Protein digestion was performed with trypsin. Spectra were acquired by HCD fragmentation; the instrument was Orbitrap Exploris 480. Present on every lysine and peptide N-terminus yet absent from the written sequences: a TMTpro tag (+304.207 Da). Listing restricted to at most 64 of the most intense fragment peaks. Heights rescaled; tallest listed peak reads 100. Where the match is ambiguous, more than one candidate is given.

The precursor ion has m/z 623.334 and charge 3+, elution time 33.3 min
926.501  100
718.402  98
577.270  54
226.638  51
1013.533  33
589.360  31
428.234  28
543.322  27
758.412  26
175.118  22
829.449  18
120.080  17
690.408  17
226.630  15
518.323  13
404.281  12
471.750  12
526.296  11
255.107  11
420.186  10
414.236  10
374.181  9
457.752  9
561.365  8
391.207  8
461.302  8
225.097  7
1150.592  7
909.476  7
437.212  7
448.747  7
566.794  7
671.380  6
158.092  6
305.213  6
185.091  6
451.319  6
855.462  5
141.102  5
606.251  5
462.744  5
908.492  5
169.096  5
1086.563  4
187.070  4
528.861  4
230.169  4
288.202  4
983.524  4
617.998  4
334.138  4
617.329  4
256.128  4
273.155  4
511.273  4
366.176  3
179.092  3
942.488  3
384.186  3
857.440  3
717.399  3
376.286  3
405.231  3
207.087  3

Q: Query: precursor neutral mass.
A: First m/z − 1.00728, then × 3: 1866.980 Da.

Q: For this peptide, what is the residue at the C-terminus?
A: R, that is, arginine.

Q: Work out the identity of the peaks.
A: y1 = 175.118 | y5 = 543.322 | y6 = 671.380 | y7 = 758.412 | y8 = 829.449 | y9 = 926.501 | y10 = 1013.533 | y11 = 1150.592 | b1 = 404.281 | b2 = 461.302 | b3 = 518.323 | b4 = 589.360 | b5 = 718.402 | b6 = 855.462 | b6 2+ = 428.234 | b7 = 942.488 | b7 2+ = 471.750 | y1-NH3 = 158.092 | y5-NH3 = 526.296 | y9-H2O = 908.492 | y9-NH3 = 909.476 | y11-H2O 2+ = 566.794 | b7-H2O 2+ = 462.744 | b8-H2O 2+ = 511.273 | a1 = 376.286 | a4 = 561.365 | a5 = 690.408 | p-H2O 3+ = 617.329 | internal PA-CO = 141.102 | internal PA = 169.096 | internal SP = 185.091 | internal HS-H2O = 207.087 | internal HS = 225.097 | internal SPA = 256.128 | internal PASQ = 384.186 | whole tag = 305.213

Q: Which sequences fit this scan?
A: VGGAEHSPASQPSLAR
Probability correct: 99%